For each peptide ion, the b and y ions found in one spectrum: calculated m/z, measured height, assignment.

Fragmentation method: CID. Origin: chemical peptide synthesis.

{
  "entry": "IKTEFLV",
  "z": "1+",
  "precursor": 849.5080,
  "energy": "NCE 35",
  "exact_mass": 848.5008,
  "ions": {"343.234": [2, "b3"], "378.239": [19, "y3"], "472.277": [6, "b4"], "608.329": [3, "y5"], "619.345": [33, "b5"], "732.429": [100, "b6"], "736.424": [4, "y6"]}
}

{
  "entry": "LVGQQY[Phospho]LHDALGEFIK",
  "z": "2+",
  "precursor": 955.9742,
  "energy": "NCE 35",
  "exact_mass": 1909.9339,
  "ions": {"398.240": [2, "b4"], "407.265": [9, "y3"], "446.742": [2, "y8²⁺"], "526.298": [2, "b5"], "536.308": [2, "y4"], "567.753": [1, "b9²⁺"], "571.814": [1, "y10²⁺"], "593.329": [21, "y5"], "603.271": [1, "b10²⁺"], "659.813": [3, "b11²⁺"], "688.324": [1, "b12²⁺"], "693.329": [1, "y11²⁺"], "706.413": [13, "y6"], "752.845": [14, "b13²⁺"], "757.358": [3, "y12²⁺"], "769.328": [8, "b6"], "777.451": [31, "y7"], "821.387": [3, "y13²⁺"], "826.379": [16, "b14²⁺"], "849.898": [100, "y14²⁺"], "882.412": [14, "b7"], "882.921": [9, "b15²⁺"], "892.477": [30, "y8"], "899.432": [21, "y15²⁺"], "1019.471": [15, "b8"], "1029.536": [38, "y9"], "1134.498": [24, "b9"], "1142.620": [25, "y10"], "1205.535": [16, "b10"], "1318.619": [21, "b11"], "1375.641": [3, "b12"], "1385.650": [15, "y11"], "1504.683": [13, "b13"], "1513.709": [3, "y12"], "1651.752": [5, "b14"], "1698.789": [3, "y14"], "1764.836": [4, "b15"]}
}

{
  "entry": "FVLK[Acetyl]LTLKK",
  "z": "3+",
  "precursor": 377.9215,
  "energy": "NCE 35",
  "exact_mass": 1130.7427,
  "ions": {"247.144": [15, "b2"], "360.228": [2, "b3"], "386.768": [3, "y6²⁺"], "443.310": [100, "y7²⁺"], "492.844": [12, "y8²⁺"]}
}

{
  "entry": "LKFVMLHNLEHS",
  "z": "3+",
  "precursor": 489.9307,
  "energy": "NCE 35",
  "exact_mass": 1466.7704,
  "ions": {"242.186": [11, "b2"], "243.109": [4, "y2"], "368.672": [4, "y6²⁺"], "372.151": [2, "y3"], "389.255": [3, "b3"], "425.214": [2, "y7²⁺"], "435.257": [5, "b7²⁺"], "540.269": [9, "y9²⁺"], "599.278": [8, "y5"], "613.803": [100, "y10²⁺"], "619.364": [2, "b5"], "677.850": [14, "y11²⁺"], "681.871": [5, "b11²⁺"], "732.448": [2, "b6"], "736.337": [5, "y6"], "849.421": [2, "y7"], "980.462": [3, "y8"]}
}

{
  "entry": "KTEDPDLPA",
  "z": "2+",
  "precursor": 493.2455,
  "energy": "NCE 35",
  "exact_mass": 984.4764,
  "ions": {"187.108": [50, "y2"], "300.192": [3, "y3"], "359.193": [1, "b3"], "400.195": [1, "b7²⁺"], "448.722": [17, "b8²⁺"], "474.219": [5, "b4"], "512.271": [4, "y5"], "627.298": [1, "y6"], "686.299": [4, "b6"], "799.383": [100, "b7"]}
}

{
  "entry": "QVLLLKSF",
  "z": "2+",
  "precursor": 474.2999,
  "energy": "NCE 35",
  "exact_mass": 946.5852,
  "ions": {"166.086": [9, "y1"], "228.134": [10, "b2"], "253.118": [10, "y2"], "341.218": [5, "b3"], "360.736": [7, "y6²⁺"], "381.213": [100, "y3"], "391.760": [11, "b7²⁺"], "410.271": [3, "y7²⁺"], "454.302": [3, "b4"], "494.297": [47, "y4"], "567.386": [5, "b5"], "607.381": [18, "y5"], "695.481": [4, "b6"], "720.465": [29, "y6"], "782.513": [13, "b7"]}
}

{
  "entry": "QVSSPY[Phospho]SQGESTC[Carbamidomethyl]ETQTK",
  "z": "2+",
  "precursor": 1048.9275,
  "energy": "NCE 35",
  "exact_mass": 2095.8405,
  "ions": {"376.219": [8, "y3"], "402.198": [2, "b4"], "477.267": [14, "y4"], "499.251": [3, "b5"], "570.745": [1, "y10²⁺"], "606.309": [4, "y5"], "678.291": [1, "y12²⁺"], "742.281": [10, "b6"], "766.340": [24, "y6"], "829.313": [8, "b7"], "848.332": [100, "y14²⁺"], "867.388": [23, "y7"], "891.848": [61, "y15²⁺"], "935.364": [49, "y16²⁺"], "954.420": [62, "y8"], "957.371": [12, "b8"], "1014.393": [11, "b9"], "1083.462": [15, "y9"], "1140.484": [86, "y10"], "1143.435": [5, "b10"], "1268.542": [16, "y11"], "1331.515": [2, "b12"], "1355.574": [41, "y12"], "1491.546": [3, "b13"], "1598.604": [2, "y13"], "1620.588": [2, "b14"], "1695.657": [26, "y14"], "1782.689": [2, "y15"], "1849.695": [3, "b16"], "1869.721": [6, "y16"]}
}

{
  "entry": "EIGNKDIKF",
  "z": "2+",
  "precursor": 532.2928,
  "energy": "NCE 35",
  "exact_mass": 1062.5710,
  "ions": {"166.086": [6, "y1"], "243.134": [1, "b2"], "261.650": [1, "y4²⁺"], "294.181": [2, "y2"], "385.706": [2, "b7²⁺"], "407.265": [7, "y3"], "411.229": [1, "y7²⁺"], "414.198": [1, "b4"], "449.753": [7, "b8²⁺"], "467.771": [5, "y8²⁺"], "522.292": [100, "y4"], "657.320": [9, "b6"], "770.404": [5, "b7"], "821.452": [2, "y7"], "898.499": [4, "b8"]}
}

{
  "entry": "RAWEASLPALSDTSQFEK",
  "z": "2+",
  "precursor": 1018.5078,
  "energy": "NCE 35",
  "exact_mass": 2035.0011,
  "ions": {"414.225": [2, "b3"], "423.224": [10, "y3"], "543.267": [15, "b4"], "551.282": [4, "y4"], "614.305": [8, "b5"], "638.314": [10, "y5"], "649.330": [2, "b12²⁺"], "699.854": [3, "b13²⁺"], "701.337": [16, "b6"], "739.362": [51, "y6"], "743.370": [2, "b14²⁺"], "807.400": [1, "b15²⁺"], "811.899": [1, "y15²⁺"], "814.421": [100, "b7"], "854.389": [15, "y7"], "880.934": [5, "b16²⁺"], "904.939": [2, "y16²⁺"], "911.473": [7, "b8"], "941.421": [31, "y8"], "945.455": [5, "b17²⁺"], "982.510": [27, "b9"], "1054.505": [13, "y9"], "1095.595": [53, "b10"], "1125.542": [5, "y10"], "1182.627": [17, "b11"], "1222.595": [100, "y11"], "1297.654": [84, "b12"], "1335.679": [9, "y12"], "1398.701": [15, "b13"], "1422.711": [8, "y13"], "1485.733": [13, "b14"], "1493.748": [16, "y14"], "1613.792": [27, "b15"], "1622.791": [2, "y15"], "1760.860": [16, "b16"], "1808.870": [2, "y16"], "1879.907": [2, "y17"], "1889.903": [14, "b17"]}
}